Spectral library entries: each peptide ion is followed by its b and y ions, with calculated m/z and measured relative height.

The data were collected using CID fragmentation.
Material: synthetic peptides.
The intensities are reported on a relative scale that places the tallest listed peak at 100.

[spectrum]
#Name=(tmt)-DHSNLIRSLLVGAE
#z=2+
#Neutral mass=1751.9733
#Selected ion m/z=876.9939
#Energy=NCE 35
# Mass | norm. int. | label
345.197 | 43 | b1
375.187 | 3 | y4
482.256 | 9 | b2
488.271 | 2 | y5
533.304 | 3 | b7++
569.288 | 9 | b3
576.820 | 10 | b8++
592.854 | 3 | y11++
601.356 | 3 | y6
633.362 | 26 | b9++
636.370 | 5 | y12++
683.331 | 9 | b4
688.388 | 7 | y7
689.904 | 97 | b10++
704.899 | 5 | y13++
739.438 | 86 | b11++
767.949 | 52 | b12++
796.415 | 14 | b5
803.467 | 100 | b13++
844.489 | 48 | y8
909.499 | 10 | b6
957.573 | 12 | y9
1065.600 | 7 | b7
1070.657 | 7 | y10
1152.632 | 3 | b8
1184.700 | 7 | y11
1265.716 | 5 | b9
1271.732 | 17 | y12
1378.800 | 7 | b10
1408.791 | 64 | y13
1477.869 | 2 | b11

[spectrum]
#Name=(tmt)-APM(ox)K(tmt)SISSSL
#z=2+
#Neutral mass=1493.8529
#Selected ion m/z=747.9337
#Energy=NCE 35
# Mass | norm. int. | label
301.207 | 65 | b1
393.198 | 6 | y4
398.260 | 3 | b2
495.296 | 17 | b5++
506.282 | 21 | y5
545.295 | 3 | b3
549.307 | 1 | y8++
551.838 | 47 | b6++
593.314 | 6 | y6
595.354 | 42 | b7++
597.834 | 50 | y9++
638.870 | 44 | b8++
682.386 | 68 | b9++
902.553 | 2 | b4
950.572 | 11 | y7
989.585 | 1 | b5
1097.607 | 2 | y8
1102.669 | 9 | b6
1194.660 | 100 | y9
1276.734 | 9 | b8

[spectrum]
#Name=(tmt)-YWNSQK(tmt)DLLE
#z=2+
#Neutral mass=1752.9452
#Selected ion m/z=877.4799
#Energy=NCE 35
# Mass | norm. int. | label
393.234 | 10 | b1
579.313 | 5 | b2
588.327 | 1 | y8++
633.356 | 9 | b6++
681.367 | 2 | y9++
690.869 | 88 | b7++
693.356 | 9 | b3
747.411 | 92 | b8++
780.388 | 4 | b4
803.953 | 100 | b9++
846.513 | 13 | y5
908.446 | 4 | b5
974.572 | 2 | y6
1061.604 | 7 | y7
1175.647 | 7 | y8
1265.704 | 1 | b6
1361.726 | 12 | y9

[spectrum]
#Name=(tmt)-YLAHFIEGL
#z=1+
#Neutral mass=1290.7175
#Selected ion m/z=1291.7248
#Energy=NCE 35
# Mass | norm. int. | label
393.234 | 6 | b1
506.318 | 19 | b2
577.355 | 35 | b3
578.318 | 2 | y5
714.414 | 55 | b4
715.377 | 12 | y6
786.414 | 4 | y7
861.482 | 86 | b5
899.499 | 5 | y8
974.566 | 71 | b6
1103.609 | 100 | b7
1160.630 | 32 | b8

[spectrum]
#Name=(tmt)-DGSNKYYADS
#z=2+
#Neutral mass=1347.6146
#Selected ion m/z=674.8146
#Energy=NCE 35
# Mass | norm. int. | label
221.077 | 4 | y2
292.114 | 1 | y3
373.671 | 6 | y6++
430.693 | 4 | y7++
447.730 | 6 | b6++
455.177 | 13 | y4
474.209 | 8 | y8++
489.251 | 1 | b3
502.720 | 4 | y9++
529.261 | 18 | b7++
564.780 | 23 | b8++
603.294 | 10 | b4
618.241 | 3 | y5
622.293 | 100 | b9++
731.389 | 3 | b5
746.336 | 1 | y6
894.452 | 30 | b6
1057.515 | 8 | b7
1128.552 | 4 | b8

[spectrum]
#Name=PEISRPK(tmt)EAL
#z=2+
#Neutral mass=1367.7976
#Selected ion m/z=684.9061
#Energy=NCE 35
# Mass | norm. int. | label
227.103 | 5 | b2
340.187 | 3 | b3
340.690 | 4 | b6++
427.219 | 2 | b4
471.800 | 2 | y6++
515.316 | 8 | y7++
519.319 | 5 | b7++
571.858 | 100 | y8++
583.320 | 42 | b5
619.359 | 31 | b9++
636.380 | 10 | y9++
786.492 | 33 | y5
942.593 | 1 | y6
1029.625 | 3 | y7
1142.709 | 2 | y8

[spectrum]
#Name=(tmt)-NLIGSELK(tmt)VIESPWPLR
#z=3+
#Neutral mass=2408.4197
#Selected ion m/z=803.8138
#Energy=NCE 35
# Mass | norm. int. | label
344.213 | 25 | b1
385.256 | 11 | y3
457.297 | 30 | b2
548.811 | 1 | y9++
570.381 | 27 | b3
571.335 | 11 | y4
627.403 | 9 | b4
657.413 | 78 | b8++
668.388 | 39 | y5
706.948 | 48 | b9++
714.435 | 19 | b5
727.440 | 18 | y10++
755.420 | 94 | y6
763.490 | 49 | b10++
783.982 | 33 | y11++
828.011 | 100 | b11++
843.477 | 27 | b6
848.503 | 7 | y12++
871.527 | 45 | b12++
884.462 | 23 | y7
892.019 | 12 | y13++
920.053 | 7 | b13++
920.530 | 62 | y14++
956.561 | 13 | b7
977.072 | 53 | y15++
997.547 | 34 | y8
1013.093 | 43 | b14++
1033.614 | 35 | y16++
1061.619 | 5 | b15++
1096.615 | 24 | y9
1118.161 | 26 | b16++
1313.819 | 2 | b8
1412.888 | 2 | b9
1453.873 | 3 | y10
1566.957 | 1 | y11
1655.014 | 1 | b11
1742.046 | 1 | b12
1783.031 | 1 | y13
1840.053 | 2 | y14

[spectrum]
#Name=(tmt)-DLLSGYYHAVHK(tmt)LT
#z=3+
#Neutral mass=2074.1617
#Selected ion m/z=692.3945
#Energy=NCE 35
# Mass | norm. int. | label
345.197 | 6 | b1
364.237 | 2 | y4++
413.771 | 2 | y5++
449.290 | 4 | y6++
458.281 | 7 | b2
517.819 | 15 | y7++
571.365 | 9 | b3
589.806 | 50 | b8++
590.407 | 70 | y3
599.351 | 9 | y8++
625.324 | 100 | b9++
658.397 | 31 | b4
674.859 | 48 | b10++
680.882 | 11 | y9++
709.393 | 4 | y10++
715.419 | 9 | b5
727.466 | 61 | y4
743.388 | 24 | b11++
752.909 | 4 | y11++
809.451 | 6 | y12++
826.535 | 44 | y5
865.993 | 17 | y13++
878.482 | 22 | b6
897.572 | 26 | y6
922.017 | 9 | b12++
978.559 | 4 | b13++
1034.631 | 4 | y7
1041.545 | 46 | b7
1178.604 | 4 | b8
1348.710 | 2 | b10